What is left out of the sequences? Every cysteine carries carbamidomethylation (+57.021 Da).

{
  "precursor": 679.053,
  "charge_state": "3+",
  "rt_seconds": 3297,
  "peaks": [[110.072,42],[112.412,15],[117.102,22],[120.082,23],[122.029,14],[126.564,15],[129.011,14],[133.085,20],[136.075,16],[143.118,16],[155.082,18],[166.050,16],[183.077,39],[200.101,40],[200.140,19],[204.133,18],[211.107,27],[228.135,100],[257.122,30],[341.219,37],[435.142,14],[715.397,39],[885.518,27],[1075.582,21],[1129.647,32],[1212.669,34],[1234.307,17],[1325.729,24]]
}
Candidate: AQGINLIIHYVDRPGALGK, very likely
Modified residues: none; Calculated mass: 2034.1374 Da; Explained intensity: 36%; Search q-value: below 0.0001; Source protein: D-3-phosphoglycerate dehydrogenase (serA, P9WNX3); Location: 451-469; Organism: Mycobacterium tuberculosis; Residues whose order the peaks leave open: A1-Q2, I4-I7, I8-H9, Y10-L17, G18-K19
Matched peaks: imm. H at 110.07 | b2+ at 200.10 | b2-NH3+ at 183.08 | int(INL) at 341.22 | b3+ at 257.12 | y12+ at 1325.73 | y10+ at 1075.58 | y2+ at 204.13 | imm. Y at 136.08

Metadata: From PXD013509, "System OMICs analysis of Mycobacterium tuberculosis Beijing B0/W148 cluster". organism=Mycobacterium tuberculosis. Proteins were digested with trypsin. Note that the instrument was Q Exactive.